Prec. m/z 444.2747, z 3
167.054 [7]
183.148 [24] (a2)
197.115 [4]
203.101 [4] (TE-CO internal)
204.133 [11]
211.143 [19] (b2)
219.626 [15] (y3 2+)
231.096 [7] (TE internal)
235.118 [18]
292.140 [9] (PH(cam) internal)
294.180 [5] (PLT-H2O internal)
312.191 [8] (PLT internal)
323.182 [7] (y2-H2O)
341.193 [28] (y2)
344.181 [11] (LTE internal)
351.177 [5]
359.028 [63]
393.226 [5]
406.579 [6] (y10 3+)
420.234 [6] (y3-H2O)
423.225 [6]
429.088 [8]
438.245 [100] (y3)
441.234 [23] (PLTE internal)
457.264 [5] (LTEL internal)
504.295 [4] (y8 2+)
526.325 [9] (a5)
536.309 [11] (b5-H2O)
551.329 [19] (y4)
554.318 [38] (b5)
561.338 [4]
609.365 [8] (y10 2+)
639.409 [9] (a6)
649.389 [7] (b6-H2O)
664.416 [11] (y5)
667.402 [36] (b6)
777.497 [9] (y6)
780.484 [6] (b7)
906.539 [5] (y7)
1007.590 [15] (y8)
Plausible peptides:
- IPLTELLLPH(cam)K | leaning, 70%
Measured neutral mass: 1329.802 Da

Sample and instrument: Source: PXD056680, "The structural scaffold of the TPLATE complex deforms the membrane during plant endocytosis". Species sampled: Arabidopsis thaliana. Protease: trypsin.